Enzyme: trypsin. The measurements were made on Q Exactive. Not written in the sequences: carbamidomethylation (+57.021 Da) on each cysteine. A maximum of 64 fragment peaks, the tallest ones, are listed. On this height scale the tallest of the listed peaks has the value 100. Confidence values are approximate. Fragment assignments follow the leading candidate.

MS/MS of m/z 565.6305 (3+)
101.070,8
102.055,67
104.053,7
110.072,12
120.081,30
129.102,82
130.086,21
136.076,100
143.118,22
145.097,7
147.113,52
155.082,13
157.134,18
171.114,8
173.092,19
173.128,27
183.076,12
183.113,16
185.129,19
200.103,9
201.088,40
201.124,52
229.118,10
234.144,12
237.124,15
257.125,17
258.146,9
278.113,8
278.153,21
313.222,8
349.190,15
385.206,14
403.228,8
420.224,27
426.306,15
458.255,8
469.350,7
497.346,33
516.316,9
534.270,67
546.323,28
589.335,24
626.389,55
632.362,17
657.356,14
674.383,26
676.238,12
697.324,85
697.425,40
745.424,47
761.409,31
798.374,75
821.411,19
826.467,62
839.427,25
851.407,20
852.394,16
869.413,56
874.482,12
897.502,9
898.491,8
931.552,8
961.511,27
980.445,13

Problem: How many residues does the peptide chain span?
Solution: The peptide has 16 residues.

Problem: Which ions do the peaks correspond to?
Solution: y1 +K (147.113); y2 +M (278.153); y3 +A (349.190); y4 +A (420.224); y5 +N (534.270); y6 +Y (697.324); y7 +T (798.374); y8 +A (869.413); b3 +KLA (313.222); b4 +L (426.306); b5 +A (497.346); b6 +E (626.389); b7 +A (697.425); b8 +E (826.467); b9 +A (897.502); y1-H2O (129.102); y1-NH3 (130.086); y8-H2O (851.407); y8-NH3 (852.394); y9-H2O (980.445); a5 (469.350); int AT-CO (145.097); int AT-H2O (155.082); int LA-CO (157.134); int AT (173.092); int AE-H2O (183.076); int LA (185.129); int AE (201.088); int NAA (257.125); int YN (278.113); int ALAE (385.206); Imm-E (102.055); Imm-M (104.053); Imm-Y (136.076)

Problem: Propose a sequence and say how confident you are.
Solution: KLALAEAEATYNAAMK (high, 99%)

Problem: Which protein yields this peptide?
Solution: Dynein axonemal heavy chain 7 (Dhc36C, A0A6H2EJG3), residues 2801 to 2816.

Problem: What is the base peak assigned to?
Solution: m/z 136.076: Imm-Y, the immonium ion of tyrosine.

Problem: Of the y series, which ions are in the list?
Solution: y1, y2, y3, y4, y5, y6, y7 and y8.